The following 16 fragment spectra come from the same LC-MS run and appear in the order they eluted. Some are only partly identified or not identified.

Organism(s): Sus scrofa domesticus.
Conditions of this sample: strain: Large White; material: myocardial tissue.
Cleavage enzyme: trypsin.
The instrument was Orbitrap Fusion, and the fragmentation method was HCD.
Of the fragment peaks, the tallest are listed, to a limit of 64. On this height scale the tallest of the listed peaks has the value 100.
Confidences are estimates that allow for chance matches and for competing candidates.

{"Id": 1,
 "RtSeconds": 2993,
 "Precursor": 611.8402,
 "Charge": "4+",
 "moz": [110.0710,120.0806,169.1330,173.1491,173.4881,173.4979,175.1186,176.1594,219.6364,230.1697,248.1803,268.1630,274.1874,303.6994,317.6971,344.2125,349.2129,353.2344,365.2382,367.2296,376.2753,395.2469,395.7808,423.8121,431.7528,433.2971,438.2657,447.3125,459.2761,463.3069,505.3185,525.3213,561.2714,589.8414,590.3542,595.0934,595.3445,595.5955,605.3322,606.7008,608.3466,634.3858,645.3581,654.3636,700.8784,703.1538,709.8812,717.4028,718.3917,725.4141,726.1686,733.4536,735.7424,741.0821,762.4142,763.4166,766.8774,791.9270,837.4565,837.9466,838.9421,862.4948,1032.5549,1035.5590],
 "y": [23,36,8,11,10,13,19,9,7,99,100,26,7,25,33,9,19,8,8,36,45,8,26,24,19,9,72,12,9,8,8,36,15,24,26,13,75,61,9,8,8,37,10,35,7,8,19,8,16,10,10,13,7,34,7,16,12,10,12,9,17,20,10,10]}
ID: (+229.16)-HAPVVEFQEEGSD(+57.02)K(+229.16)K(+229.16)
Probability correct: 60%
Alternative assignments: (+229.16)-HAPVVEFQEE(+57.02)GSDK(+229.16)K(+229.16) (prob. 10%)
Too few site-determining ions to place the modification firmly.
Fragment ions (best match): 376.28 is y(1); 525.32 is y(5)^2; 589.84 is y(6)^2; 654.36 is y(7)^2; 718.39 is y(8)^2; 791.93 is y(9)^2; 367.23 is b(1); 438.27 is b(2); 219.64 is b(2)^2; 268.16 is b(3)^2; 634.39 is b(4); 317.70 is b(4)^2; 733.45 is b(5); 862.49 is b(6); 431.75 is b(6)^2; 645.36 is y(7)-H2O^2; 709.88 is y(8)-NH3^2; 110.07 is imm. H; 120.08 is imm. F; 230.17 is whole tag

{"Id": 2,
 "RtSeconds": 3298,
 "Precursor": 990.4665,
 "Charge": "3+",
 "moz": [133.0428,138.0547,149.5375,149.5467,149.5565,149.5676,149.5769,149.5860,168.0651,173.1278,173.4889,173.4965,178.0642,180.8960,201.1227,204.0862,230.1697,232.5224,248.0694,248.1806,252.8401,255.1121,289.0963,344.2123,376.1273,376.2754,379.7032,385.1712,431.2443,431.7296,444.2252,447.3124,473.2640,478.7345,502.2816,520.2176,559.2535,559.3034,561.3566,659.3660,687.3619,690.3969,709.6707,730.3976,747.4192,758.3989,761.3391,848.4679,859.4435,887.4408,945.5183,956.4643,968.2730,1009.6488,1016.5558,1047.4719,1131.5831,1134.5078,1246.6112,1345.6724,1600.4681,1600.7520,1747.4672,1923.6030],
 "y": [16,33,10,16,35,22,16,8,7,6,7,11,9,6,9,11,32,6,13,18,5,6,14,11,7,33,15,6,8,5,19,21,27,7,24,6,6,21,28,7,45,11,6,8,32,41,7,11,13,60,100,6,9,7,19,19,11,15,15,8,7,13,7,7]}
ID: (+229.16)-NSAGQAEC(+57.02)SC(+57.02)QVTVDDAPTGENAK(+229.16) picked at isotope +2
Probability correct: 99%
Fragment ions: 376.28 is y(1); 447.31 is y(2); 561.36 is y(3); 690.40 is y(4); 747.42 is y(5); 848.47 is y(6); 945.52 is y(7); 473.26 is y(7)^2; 1016.56 is y(8); 1131.58 is y(9); 1246.61 is y(10); 1345.67 is y(11); 344.21 is b(1); 431.24 is b(2); 502.28 is b(3); 559.30 is b(4); 687.36 is b(5); 758.40 is b(6); 887.44 is b(7); 1047.47 is b(8); 1134.51 is b(9); 730.40 is y(5)-NH3; 659.37 is a(5); 859.44 is a(7); 173.13 is int(VT-CO); 201.12 is int(VT); 248.07 is int(C(+57.02)S); 289.10 is int(C(+57.02)Q); 376.13 is int(SC(+57.02)Q); 385.17 is int(DAPT); 133.04 is imm. C(cam); 230.17 is whole tag

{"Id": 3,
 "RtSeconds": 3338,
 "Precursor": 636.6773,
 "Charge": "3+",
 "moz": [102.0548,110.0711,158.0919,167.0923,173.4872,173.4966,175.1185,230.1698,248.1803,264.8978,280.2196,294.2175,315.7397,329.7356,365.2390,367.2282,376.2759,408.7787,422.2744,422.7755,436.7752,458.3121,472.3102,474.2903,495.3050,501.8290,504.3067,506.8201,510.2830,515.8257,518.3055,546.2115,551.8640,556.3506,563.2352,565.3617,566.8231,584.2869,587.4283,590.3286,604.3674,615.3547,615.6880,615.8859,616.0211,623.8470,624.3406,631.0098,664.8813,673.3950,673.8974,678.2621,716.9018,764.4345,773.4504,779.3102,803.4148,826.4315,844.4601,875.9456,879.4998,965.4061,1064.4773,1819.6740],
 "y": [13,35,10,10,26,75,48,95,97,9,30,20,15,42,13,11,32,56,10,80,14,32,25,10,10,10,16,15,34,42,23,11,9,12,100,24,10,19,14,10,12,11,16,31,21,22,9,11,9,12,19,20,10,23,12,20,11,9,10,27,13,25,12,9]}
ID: (+229.16)-K(+229.16)AWVSVTN(+0.98)NC(+57.02)NR
Probability correct: 99%
Fragment ions: 175.12 is y(1); 563.24 is y(4); 678.26 is y(5); 779.31 is y(6); 965.41 is y(8); 1064.48 is y(9); 587.43 is b(1); 294.22 is b(1)^2; 329.74 is b(2)^2; 422.78 is b(3)^2; 472.31 is b(4)^2; 515.83 is b(5)^2; 565.36 is b(6)^2; 615.89 is b(7)^2; 673.40 is b(8)^2; 158.09 is y(1)-NH3; 546.21 is y(4)-NH3; 506.82 is b(5)-H2O^2; 556.35 is b(6)-H2O^2; 664.88 is b(8)-NH3^2; 230.17 is whole tag; 673.90 is b(8)^2 isotope

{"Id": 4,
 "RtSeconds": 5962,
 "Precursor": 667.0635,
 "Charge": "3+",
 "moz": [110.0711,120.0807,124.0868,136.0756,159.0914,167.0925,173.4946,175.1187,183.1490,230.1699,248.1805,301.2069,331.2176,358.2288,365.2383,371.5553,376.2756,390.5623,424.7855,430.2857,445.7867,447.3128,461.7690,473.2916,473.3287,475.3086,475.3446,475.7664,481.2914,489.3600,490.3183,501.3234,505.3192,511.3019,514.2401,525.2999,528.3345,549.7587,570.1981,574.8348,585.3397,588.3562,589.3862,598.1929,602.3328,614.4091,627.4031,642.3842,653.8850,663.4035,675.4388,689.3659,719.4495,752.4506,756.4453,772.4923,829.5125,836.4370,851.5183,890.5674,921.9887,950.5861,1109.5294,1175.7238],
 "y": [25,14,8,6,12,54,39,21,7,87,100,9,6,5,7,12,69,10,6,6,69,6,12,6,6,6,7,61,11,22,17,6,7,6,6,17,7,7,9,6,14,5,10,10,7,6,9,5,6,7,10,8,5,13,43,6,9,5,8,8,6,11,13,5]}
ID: (+229.16)-QIGVEH(+57.02)VVVYVNK(+229.16)
Probability correct: 75%
Fragment ions: 376.28 is y(1); 490.32 is y(2); 589.39 is y(3); 752.45 is y(4); 851.52 is y(5); 950.59 is y(6); 358.23 is b(1); 528.33 is b(3); 627.40 is b(4); 756.45 is b(5); 475.77 is b(6)^2; 525.30 is b(7)^2; 574.83 is b(8)^2; 473.29 is y(2)-NH3; 110.07 is imm. H; 136.08 is imm. Y; 230.17 is whole tag

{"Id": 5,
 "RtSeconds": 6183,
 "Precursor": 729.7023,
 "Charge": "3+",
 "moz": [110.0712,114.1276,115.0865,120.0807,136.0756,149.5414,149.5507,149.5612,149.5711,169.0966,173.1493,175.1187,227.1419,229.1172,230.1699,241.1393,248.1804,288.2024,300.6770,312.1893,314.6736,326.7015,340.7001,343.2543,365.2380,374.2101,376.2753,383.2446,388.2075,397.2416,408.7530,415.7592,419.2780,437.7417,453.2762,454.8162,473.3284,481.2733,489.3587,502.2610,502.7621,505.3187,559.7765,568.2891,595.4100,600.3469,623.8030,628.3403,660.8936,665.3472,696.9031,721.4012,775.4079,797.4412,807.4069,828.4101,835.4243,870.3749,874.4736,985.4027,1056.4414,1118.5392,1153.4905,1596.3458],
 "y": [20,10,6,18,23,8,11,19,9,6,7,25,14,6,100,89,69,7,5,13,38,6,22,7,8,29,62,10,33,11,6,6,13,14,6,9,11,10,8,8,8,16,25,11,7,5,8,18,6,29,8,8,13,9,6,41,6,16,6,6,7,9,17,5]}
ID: (+229.16)-GH(+57.02)FFVEDQIYC(+57.02)EK(+229.16)
Probability correct: 75%
Fragment ions: 376.28 is y(1); 505.32 is y(2); 665.35 is y(3); 828.41 is y(4); 481.27 is b(2); 241.14 is b(2)^2; 628.34 is b(3); 314.67 is b(3)^2; 775.41 is b(4); 388.21 is b(4)^2; 874.47 is b(5); 437.74 is b(5)^2; 502.26 is b(6)^2; 1118.54 is b(7); 559.78 is b(7)^2; 623.80 is b(8)^2; 453.28 is a(2); 600.35 is a(3); 229.12 is int(VE); 110.07 is imm. H; 120.08 is imm. F; 136.08 is imm. Y; 230.17 is whole tag; 502.76 is b(6)^2 isotope

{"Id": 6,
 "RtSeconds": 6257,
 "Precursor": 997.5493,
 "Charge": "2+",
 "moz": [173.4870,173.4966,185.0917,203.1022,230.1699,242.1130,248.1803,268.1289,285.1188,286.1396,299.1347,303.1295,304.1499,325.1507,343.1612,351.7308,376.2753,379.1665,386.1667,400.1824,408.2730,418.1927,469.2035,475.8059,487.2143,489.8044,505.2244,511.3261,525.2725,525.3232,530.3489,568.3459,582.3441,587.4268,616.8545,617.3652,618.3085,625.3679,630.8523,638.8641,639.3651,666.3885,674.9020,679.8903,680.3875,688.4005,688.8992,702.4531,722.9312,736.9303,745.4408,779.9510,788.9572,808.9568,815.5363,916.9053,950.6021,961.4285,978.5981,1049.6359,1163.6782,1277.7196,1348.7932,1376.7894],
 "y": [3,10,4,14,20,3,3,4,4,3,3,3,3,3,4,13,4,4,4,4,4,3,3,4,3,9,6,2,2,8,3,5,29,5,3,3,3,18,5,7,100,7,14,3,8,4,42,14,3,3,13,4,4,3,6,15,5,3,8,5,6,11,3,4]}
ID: (+229.16)-K(+229.16)DDESNLVEEK(+229.16) picked at isotope +1
Probability correct: 35%
Alternative assignments: (+229.16)-K(+229.16)DDESN(+0.98)LVEEK(+229.16) (prob. 5%)
The 1 Da shift has two readings: isotope or deamidation.
Fragment ions (best match): 376.28 is y(1); 587.43 is b(1); 702.45 is b(2); 230.17 is whole tag

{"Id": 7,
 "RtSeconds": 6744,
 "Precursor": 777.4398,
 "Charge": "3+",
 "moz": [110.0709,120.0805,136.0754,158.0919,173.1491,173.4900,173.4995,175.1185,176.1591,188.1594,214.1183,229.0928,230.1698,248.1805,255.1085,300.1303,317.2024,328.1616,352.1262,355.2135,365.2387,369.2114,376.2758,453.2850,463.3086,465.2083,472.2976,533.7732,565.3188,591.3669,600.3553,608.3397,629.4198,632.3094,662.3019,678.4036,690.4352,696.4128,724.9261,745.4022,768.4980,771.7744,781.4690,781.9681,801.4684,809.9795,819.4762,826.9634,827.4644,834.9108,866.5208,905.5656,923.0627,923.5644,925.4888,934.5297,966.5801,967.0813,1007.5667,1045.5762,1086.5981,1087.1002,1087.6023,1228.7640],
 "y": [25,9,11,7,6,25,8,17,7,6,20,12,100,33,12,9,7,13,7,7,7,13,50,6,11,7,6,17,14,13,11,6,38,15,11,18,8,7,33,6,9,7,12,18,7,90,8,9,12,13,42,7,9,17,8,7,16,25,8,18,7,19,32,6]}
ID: (+229.16)-SFTIPSRPGIPEEVGASK(+229.16)
Probability correct: 99%
Fragment ions: 376.28 is y(1); 463.31 is y(2); 591.37 is y(4); 690.44 is y(5); 819.48 is y(6); 1045.58 is y(8); 608.34 is y(10)^2; 826.96 is y(14)^2; 1007.57 is y(17)^2; 317.20 is b(1); 565.32 is b(3); 678.40 is b(4); 801.47 is y(6)-H2O; 771.77 is p-NH3^3; 120.08 is imm. F; 230.17 is whole tag; 827.46 is y(14)^2 isotope

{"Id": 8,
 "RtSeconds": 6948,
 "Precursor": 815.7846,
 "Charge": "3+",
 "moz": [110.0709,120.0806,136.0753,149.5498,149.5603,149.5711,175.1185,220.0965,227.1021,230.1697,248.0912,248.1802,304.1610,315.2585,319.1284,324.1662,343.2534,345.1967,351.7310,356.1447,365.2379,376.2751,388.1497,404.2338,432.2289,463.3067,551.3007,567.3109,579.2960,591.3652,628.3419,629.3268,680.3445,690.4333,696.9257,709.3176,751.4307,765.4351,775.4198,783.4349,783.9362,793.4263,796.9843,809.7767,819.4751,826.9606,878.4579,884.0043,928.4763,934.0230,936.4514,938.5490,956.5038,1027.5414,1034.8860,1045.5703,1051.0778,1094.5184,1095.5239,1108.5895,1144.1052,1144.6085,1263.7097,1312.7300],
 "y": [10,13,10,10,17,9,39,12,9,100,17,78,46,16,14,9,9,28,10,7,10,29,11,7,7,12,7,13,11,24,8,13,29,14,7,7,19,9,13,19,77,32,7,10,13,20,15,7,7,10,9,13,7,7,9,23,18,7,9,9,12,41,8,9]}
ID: (+229.16)-N(+0.98)SFTIPSRPGIPEEVGASK(+229.16)
Probability correct: 99%
Fragment ions: 376.28 is y(1); 463.31 is y(2); 591.37 is y(4); 690.43 is y(5); 819.48 is y(6); 1045.57 is y(8); 1312.73 is y(11); 826.96 is y(14)^2; 934.02 is y(16)^2; 1051.08 is y(18)^2; 345.20 is b(1); 432.23 is b(2); 579.30 is b(3); 680.34 is b(4); 793.43 is b(5); 567.31 is b(8)^2; 878.46 is b(14)^2; 956.50 is b(16)^2; 775.42 is b(5)-H2O; 404.23 is a(2); 551.30 is a(3); 765.44 is a(5); 809.78 is p-H2O^3; 356.14 is int(PEE); 120.08 is imm. F; 230.17 is whole tag

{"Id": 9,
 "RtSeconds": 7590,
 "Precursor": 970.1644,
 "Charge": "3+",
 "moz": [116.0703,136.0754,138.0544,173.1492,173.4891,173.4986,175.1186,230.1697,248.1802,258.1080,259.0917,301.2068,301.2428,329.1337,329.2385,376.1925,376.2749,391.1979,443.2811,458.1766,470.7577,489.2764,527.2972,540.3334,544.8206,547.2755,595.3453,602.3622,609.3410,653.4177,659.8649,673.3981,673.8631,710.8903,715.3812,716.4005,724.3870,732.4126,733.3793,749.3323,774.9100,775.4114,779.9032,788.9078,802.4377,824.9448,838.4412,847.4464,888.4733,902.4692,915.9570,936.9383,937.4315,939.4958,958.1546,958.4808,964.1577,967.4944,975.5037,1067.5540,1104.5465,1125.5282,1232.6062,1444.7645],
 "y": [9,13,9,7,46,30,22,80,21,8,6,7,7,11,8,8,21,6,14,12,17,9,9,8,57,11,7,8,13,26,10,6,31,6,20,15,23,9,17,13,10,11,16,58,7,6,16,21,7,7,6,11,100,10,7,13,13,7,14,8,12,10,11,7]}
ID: (+229.16)-GK(+229.16)LSEDEETEVQEQMNLLNSR picked at isotope +1
Probability correct: 99%
Fragment ions: 175.12 is y(1); 376.19 is y(3); 489.28 is y(4); 602.36 is y(5); 716.40 is y(6); 847.45 is y(7); 975.50 is y(8); 1104.55 is y(9); 1232.61 is y(10); 544.82 is b(6)^2; 609.34 is b(7)^2; 673.86 is b(8)^2; 724.39 is b(9)^2; 788.91 is b(10)^2; 838.44 is b(11)^2; 902.47 is b(12)^2; 958.48 is y(8)-NH3; 715.38 is b(9)-H2O^2; 779.90 is b(10)-H2O^2; 964.16 is p-NH3^3; 230.17 is whole tag

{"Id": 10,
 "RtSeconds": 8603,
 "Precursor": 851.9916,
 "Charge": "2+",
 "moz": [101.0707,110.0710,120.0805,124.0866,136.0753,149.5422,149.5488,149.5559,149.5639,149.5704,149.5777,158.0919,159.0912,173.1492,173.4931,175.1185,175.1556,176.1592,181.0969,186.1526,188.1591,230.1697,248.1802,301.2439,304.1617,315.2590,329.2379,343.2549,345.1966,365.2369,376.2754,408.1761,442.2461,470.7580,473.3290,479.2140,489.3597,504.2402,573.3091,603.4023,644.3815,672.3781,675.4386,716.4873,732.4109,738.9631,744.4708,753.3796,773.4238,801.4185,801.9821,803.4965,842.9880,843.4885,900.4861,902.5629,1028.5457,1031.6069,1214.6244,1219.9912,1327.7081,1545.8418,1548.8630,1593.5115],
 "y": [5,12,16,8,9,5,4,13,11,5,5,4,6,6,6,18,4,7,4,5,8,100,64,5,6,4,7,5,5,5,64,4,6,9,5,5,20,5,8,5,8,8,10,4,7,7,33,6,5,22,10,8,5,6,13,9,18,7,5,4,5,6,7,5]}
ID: (+229.16)-DK(+100.02)VEVQWLK(+229.16)
Probability correct: 90%
Fragment ions: 376.28 is y(1); 489.36 is y(2); 675.44 is y(3); 803.50 is y(4); 902.56 is y(5); 1031.61 is y(6); 345.20 is b(1); 573.31 is b(2); 672.38 is b(3); 801.42 is b(4); 900.49 is b(5); 1028.55 is b(6); 1214.62 is b(7); 1327.71 is b(8); 644.38 is a(3); 773.42 is a(4); 842.99 is p-H2O^2; 101.07 is imm. Q; 159.09 is imm. W; 230.17 is whole tag; 843.49 is p-H2O^2 isotope

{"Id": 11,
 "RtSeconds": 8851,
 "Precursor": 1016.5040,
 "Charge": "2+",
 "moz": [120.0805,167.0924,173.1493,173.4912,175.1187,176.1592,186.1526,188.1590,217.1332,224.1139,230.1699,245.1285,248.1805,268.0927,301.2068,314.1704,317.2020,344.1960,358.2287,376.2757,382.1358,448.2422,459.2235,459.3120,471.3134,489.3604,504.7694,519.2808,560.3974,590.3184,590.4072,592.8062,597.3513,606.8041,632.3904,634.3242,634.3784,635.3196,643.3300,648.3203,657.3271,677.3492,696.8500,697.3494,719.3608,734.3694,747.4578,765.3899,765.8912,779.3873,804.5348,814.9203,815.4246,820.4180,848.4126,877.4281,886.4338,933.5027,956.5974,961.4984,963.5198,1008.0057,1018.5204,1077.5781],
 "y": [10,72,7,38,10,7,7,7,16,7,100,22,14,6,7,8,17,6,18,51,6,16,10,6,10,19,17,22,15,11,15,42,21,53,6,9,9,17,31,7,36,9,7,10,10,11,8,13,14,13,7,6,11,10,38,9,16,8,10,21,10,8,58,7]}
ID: (+229.16)-SMAASGNLGH(+57.02)TPFVDEL
Probability correct: 90%
Fragment ions: 719.36 is y(6); 592.81 is y(10)^2; 317.20 is b(1); 448.24 is b(2); 519.28 is b(3); 590.32 is b(4); 677.35 is b(5); 734.37 is b(6); 848.41 is b(7); 961.50 is b(8); 1018.52 is b(9); 606.80 is b(10)^2; 657.33 is b(11)^2; 779.39 is b(13)^2; 886.43 is b(15)^2; 648.32 is b(11)-H2O^2; 696.85 is b(12)-H2O^2; 877.43 is b(15)-H2O^2; 820.42 is a(7); 933.50 is a(8); 344.20 is int(PFV); 459.22 is int(PFVD); 120.08 is imm. F; 230.17 is whole tag; 697.35 is b(12)-H2O^2 isotope

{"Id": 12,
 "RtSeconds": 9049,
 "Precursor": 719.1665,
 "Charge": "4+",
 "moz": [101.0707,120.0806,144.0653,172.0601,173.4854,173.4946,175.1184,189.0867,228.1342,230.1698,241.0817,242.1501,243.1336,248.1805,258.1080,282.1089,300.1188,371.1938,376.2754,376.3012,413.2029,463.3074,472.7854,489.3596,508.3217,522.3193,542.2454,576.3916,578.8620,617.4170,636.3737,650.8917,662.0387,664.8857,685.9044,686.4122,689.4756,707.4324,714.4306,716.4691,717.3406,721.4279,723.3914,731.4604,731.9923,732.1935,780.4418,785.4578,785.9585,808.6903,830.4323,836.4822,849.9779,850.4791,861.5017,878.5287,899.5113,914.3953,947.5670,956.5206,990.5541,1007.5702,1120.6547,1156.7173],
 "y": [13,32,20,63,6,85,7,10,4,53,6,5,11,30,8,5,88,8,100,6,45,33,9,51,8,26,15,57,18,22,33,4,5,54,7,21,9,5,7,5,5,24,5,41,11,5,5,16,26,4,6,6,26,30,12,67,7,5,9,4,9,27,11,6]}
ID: (+229.16)-K(+229.16)EPMVIN(+0.98)GIQEVQGSNILSK(+229.16) picked at isotope +1
Probability correct: 90%
Fragment ions: 376.28 is y(1); 463.31 is y(2); 576.39 is y(3); 689.48 is y(4); 947.57 is y(7); 716.47 is b(2); 472.79 is b(4)^2; 522.32 is b(5)^2; 1156.72 is b(6); 578.86 is b(6)^2; 636.37 is b(7)^2; 664.89 is b(8)^2; 721.43 is b(9)^2; 785.46 is b(10)^2; 849.98 is b(11)^2; 899.51 is b(12)^2; 371.19 is int(IQE); 101.07 is imm. Q; 230.17 is whole tag; 785.96 is b(10)^2 isotope; 850.48 is b(11)^2 isotope

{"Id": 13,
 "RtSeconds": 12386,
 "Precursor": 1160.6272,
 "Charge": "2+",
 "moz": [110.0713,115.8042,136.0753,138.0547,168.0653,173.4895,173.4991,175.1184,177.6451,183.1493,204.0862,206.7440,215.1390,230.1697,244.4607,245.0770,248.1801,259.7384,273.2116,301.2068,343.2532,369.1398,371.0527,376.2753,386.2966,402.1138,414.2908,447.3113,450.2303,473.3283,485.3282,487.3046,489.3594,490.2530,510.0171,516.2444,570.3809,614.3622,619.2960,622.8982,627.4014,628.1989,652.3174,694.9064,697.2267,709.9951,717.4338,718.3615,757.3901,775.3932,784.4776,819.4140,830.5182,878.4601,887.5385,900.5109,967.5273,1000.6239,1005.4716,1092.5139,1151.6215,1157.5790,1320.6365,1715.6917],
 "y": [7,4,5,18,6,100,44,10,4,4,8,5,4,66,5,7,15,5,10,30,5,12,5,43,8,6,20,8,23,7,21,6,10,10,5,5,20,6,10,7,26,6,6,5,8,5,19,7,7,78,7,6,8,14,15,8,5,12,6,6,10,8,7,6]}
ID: (+229.16)-MEEVTADSITLSWGPPK(+229.16) picked at isotope +1
Probability correct: 90%
Fragment ions: 376.28 is y(1); 473.33 is y(2); 570.38 is y(3); 627.40 is y(4); 900.51 is y(6); 614.36 is y(9)^2; 490.25 is b(2); 619.30 is b(3); 718.36 is b(4); 819.41 is b(5); 1005.47 is b(7); 1092.51 is b(8); 230.17 is whole tag

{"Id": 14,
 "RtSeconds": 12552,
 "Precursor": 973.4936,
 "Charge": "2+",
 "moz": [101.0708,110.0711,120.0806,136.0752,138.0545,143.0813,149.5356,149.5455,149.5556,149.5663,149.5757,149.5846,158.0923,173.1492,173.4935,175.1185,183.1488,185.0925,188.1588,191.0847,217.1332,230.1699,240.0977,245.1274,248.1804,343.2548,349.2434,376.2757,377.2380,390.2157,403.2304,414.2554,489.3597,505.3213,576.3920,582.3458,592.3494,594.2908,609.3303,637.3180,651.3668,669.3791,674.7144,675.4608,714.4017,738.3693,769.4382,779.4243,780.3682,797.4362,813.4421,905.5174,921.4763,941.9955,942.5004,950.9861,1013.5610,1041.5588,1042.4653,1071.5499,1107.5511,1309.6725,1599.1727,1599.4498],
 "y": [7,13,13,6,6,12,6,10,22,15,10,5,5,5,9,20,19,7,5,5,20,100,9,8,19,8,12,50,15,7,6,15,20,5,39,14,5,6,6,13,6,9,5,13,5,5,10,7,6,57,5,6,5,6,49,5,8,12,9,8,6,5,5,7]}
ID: (+229.16)-FMETVAEEALQQYR picked at isotope +2
Probability correct: 80%
Fragment ions: 175.12 is y(1); 594.29 is y(4); 1107.55 is y(9); 377.24 is b(1); 637.32 is b(3); 738.37 is b(4); 158.09 is y(1)-NH3; 349.24 is a(1); 609.33 is a(3); 101.07 is imm. Q; 120.08 is imm. F; 136.08 is imm. Y; 230.17 is whole tag

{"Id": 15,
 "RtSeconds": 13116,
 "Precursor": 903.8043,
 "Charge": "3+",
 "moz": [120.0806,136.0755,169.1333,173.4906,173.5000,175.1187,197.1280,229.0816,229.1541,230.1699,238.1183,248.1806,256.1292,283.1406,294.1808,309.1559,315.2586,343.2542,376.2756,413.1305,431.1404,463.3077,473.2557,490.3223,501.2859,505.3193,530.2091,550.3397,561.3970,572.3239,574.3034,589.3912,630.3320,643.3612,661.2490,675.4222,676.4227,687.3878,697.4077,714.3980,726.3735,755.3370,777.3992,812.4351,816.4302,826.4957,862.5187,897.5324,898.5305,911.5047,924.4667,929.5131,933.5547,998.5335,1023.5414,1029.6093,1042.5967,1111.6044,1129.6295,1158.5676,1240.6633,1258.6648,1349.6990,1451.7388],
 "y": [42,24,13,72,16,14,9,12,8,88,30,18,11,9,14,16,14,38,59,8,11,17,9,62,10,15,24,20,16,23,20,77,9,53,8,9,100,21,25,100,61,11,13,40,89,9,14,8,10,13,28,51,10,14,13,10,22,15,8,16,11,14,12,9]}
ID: (+229.16)-NETLELLSEPPVC(+57.02)SVN(+0.98)FSSK(+229.16)
Probability correct: 99%
Fragment ions: 376.28 is y(1); 463.31 is y(2); 550.34 is y(3); 697.41 is y(4); 812.44 is y(5); 911.50 is y(6); 998.53 is y(7); 1158.57 is y(8); 1451.74 is y(11); 726.37 is y(11)^2; 473.26 is b(2); 574.30 is b(3); 687.39 is b(4); 816.43 is b(5); 929.51 is b(6); 1042.60 is b(7); 1129.63 is b(8); 1258.66 is b(9); 1240.66 is b(9)-H2O; 294.18 is int(PPV); 120.08 is imm. F; 230.17 is whole tag

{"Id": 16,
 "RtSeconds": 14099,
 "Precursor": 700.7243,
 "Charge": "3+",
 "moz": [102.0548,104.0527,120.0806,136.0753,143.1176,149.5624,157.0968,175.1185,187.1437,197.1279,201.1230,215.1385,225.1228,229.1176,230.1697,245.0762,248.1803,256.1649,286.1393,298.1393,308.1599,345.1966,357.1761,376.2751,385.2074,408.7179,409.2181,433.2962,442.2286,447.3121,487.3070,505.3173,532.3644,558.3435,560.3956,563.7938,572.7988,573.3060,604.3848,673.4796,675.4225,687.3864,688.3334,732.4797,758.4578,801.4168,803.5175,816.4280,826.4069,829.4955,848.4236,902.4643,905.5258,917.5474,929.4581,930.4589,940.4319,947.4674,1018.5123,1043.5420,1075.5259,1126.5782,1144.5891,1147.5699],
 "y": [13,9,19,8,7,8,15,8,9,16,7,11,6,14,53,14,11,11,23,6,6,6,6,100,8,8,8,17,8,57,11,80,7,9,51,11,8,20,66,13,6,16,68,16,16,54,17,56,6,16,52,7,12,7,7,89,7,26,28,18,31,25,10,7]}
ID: (+229.16)-SEQLQ(+0.98)NLGLDRSLLQR
Probability correct: 75%
Fragment ions: 175.12 is y(1); 687.39 is b(4); 816.43 is b(5); 102.05 is imm. E; 230.17 is whole tag